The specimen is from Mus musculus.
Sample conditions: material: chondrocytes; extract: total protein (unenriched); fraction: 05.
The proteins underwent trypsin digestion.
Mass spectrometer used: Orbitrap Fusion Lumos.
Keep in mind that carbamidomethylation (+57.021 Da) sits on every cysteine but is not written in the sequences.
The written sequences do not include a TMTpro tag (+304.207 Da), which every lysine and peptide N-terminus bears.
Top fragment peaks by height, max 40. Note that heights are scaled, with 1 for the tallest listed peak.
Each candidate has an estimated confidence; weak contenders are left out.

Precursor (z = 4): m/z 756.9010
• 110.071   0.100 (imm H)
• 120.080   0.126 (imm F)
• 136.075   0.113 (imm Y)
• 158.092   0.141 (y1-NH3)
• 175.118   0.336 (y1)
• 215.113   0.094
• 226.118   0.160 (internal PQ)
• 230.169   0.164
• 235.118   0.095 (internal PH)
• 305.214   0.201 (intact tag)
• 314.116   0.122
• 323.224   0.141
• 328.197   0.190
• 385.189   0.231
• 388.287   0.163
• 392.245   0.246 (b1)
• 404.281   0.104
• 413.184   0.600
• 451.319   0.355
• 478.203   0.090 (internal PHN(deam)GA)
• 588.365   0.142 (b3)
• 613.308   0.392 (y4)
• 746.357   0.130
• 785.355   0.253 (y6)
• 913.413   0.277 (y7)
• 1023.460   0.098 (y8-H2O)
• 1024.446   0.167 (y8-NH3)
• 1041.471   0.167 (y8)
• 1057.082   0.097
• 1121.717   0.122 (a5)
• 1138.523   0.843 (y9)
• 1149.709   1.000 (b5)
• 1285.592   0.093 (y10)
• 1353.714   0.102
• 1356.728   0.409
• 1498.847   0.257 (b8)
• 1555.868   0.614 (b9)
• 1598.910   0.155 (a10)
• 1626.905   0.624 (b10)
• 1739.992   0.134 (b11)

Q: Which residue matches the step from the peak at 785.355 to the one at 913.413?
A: Peak-to-peak difference 128.058; matches glutamine (Q), residue mass 128.059.

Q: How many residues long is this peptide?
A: 21 residues.

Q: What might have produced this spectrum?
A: SPVEKPHN(deam)GALFPQQGDFQYR (fairly high, 95%)

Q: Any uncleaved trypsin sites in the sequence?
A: Count: 0.

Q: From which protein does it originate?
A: Solute carrier family 35 member E1 (Slc35e1, Q8CD26), residues 363 to 383.

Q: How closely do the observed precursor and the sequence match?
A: The mass error is -0.1 ppm, as the calculated m/z is 756.9010.

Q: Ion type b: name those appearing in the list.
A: b1, b3, b5, b8, b9, b10 and b11.